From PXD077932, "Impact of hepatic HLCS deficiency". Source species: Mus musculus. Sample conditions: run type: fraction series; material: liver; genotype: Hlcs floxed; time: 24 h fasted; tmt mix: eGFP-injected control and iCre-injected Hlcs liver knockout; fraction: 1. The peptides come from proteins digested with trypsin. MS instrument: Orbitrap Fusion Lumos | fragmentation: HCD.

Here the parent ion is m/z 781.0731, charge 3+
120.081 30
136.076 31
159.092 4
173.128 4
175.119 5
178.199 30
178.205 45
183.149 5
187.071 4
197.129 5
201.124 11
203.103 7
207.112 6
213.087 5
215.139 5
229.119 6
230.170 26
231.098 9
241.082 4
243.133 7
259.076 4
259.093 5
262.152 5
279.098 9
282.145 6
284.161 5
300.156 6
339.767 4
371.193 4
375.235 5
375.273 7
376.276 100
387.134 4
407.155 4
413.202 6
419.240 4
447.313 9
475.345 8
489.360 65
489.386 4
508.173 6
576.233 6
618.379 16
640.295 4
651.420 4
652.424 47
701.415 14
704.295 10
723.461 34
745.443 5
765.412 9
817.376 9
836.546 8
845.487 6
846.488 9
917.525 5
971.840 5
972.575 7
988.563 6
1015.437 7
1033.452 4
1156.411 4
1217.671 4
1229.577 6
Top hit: ADLEM[Oxidation]QIESLTEELAYLK[TMT6plex] [99%]
Modified residues: oxidation on M5 and a TMT 6/10/11-plex tag on K18
Calculated monoisotopic mass: 2340.1973 Da
Precursor mass error: +0.1 ppm
Share of listed intensity explained: 59%
Bond coverage: 11 of 17
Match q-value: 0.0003
Species: Homo sapiens
Precursor neutral mass: 2340.197 Da
Order taken from the database: A1-D2, E4-M5, E8-S9, L10-E13
Peak assignments: {"376.28": "y(1) +K[TMT6plex]", "489.36": "y(2) +L", "652.42": "y(3) +Y", "723.46": "y(4) +A", "836.55": "y(5) +L", "187.07": "b(2) +AD", "300.16": "b(3) +L", "576.23": "b(5) +EM[Oxidation]", "704.30": "b(6) +Q", "817.38": "b(7) +I", "1033.45": "b(9) +ES", "282.15": "b(3)-H2O", "640.30": "b(6)-CH4SO", "1015.44": "b(9)-H2O", "1229.58": "b(11)-H2O", "173.13": "int(SL-CO)", "197.13": "int(LT-H2O)", "201.12": "int(SL)", "203.10": "int(TE-CO)", "213.09": "int(TE-H2O)", "215.14": "int(LT)", "229.12": "int(DL)", "231.10": "int(TE)", "241.08": "int(EE-H2O)", "243.13": "int(LE)", "259.09": "int(EE)", "371.19": "int(QIE)", "136.08": "imm. Y", "230.17": "intact tag"}